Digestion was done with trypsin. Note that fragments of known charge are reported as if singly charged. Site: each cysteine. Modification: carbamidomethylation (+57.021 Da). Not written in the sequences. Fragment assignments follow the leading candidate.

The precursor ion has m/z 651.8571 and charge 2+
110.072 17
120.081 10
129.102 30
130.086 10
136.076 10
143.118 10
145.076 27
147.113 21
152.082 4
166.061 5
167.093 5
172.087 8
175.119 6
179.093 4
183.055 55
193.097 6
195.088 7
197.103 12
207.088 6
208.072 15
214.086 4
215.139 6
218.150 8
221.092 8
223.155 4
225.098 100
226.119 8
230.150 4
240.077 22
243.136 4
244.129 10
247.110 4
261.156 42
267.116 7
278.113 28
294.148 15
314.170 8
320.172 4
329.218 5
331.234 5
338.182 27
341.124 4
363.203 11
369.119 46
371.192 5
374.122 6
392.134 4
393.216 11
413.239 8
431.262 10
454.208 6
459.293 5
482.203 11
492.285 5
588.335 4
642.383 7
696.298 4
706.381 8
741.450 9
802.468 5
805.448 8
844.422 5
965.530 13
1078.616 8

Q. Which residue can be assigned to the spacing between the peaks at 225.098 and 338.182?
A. The peaks are 113.084 apart, matching leucine or isoleucine (L/I) with residue mass 113.084.

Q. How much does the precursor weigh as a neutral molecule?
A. By the relation M = (m/z − 1.00728) × 2, M is 1301.700 Da.

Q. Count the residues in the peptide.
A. Length: 11 residues.

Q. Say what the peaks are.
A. 147.113 [y1], 218.150 [y2], 331.234 [y3], 459.293 [y4], 588.335 [y5], 802.468 [y7], 965.530 [y8], 1078.616 [y9], 225.098 [b2], 338.182 [b3], 844.422 [b7], 129.102 [y1-18], 130.086 [y1-17], 207.088 [b2-18], 320.172 [b3-18], 197.103 [a2], 371.192 [internal-LEQ], 110.072 [imm H], 136.076 [imm Y]

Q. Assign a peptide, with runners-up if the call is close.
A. {"SHIYTLEQLAK": "99%"}

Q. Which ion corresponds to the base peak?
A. m/z 225.098 = b2; the first 2 residues (SH), charge 1+.

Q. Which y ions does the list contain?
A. y1, y2, y3, y4, y5, y7, y8 and y9.

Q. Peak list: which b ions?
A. b2, b3 and b7.